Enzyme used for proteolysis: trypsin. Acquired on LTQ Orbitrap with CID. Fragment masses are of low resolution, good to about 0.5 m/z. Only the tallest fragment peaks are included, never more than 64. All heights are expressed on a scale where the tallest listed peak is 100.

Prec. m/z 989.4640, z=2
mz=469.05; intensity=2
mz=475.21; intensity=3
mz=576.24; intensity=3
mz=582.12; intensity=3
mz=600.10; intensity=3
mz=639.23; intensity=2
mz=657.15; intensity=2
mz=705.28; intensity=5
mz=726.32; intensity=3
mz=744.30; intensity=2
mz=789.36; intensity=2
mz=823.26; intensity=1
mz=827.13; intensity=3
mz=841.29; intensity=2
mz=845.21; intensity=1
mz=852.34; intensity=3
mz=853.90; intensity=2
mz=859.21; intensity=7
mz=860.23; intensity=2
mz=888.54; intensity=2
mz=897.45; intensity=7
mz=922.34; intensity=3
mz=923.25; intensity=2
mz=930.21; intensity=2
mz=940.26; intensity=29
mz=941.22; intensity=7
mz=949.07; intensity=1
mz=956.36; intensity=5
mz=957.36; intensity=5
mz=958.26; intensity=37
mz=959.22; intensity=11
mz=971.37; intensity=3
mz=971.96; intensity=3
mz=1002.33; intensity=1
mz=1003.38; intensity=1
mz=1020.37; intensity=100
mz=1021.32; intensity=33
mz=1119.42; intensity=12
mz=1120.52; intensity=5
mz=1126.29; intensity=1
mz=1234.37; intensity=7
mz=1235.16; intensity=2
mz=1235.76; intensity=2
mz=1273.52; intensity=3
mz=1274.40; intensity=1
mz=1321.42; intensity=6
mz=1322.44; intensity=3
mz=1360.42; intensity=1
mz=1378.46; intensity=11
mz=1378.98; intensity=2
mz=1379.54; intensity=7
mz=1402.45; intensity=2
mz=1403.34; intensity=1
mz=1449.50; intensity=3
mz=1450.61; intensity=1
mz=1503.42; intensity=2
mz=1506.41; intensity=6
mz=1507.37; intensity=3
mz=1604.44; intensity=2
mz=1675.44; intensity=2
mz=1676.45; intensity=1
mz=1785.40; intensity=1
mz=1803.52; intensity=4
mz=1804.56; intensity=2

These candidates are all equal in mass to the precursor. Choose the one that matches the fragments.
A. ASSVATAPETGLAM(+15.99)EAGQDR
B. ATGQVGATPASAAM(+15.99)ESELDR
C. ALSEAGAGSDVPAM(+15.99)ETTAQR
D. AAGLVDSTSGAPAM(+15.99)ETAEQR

Answer: C (ALSEAGAGSDVPAM(+15.99)ETTAQR). In terms of matched b and y ions, the counts are 4 for A, 2 for B, 27 for C and 6 for D.

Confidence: confident
Explained peaks:
mz,ion
475.21,y_4
576.24,y_5
705.28,y_6
852.34,y_7
923.25,y_8
1020.37,y_9
1119.42,y_10
1234.37,y_11
1321.42,y_12
1378.46,y_13
1449.50,y_14
1506.41,y_15
789.36,y_16 2+
853.90,y_17 2+
897.45,y_18 2+
600.10,b_7
657.15,b_8
744.30,b_9
859.21,b_10
958.26,b_11
1273.52,b_14
1402.45,b_15
1604.44,b_17
1675.44,b_18
1803.52,b_19
1360.42,y_13-H2O
582.12,b_7-H2O
726.32,b_9-H2O
841.29,b_10-H2O
940.26,b_11-H2O
860.23,b_10 13C
941.22,b_11-H2O 13C
959.22,b_11 13C
1021.32,y_9 13C
1120.52,y_10 13C
1274.40,b_14 13C
1322.44,y_12 13C
1403.34,b_15 13C
1450.61,y_14 13C
1507.37,y_15 13C
1676.45,b_18 13C
1804.56,b_19 13C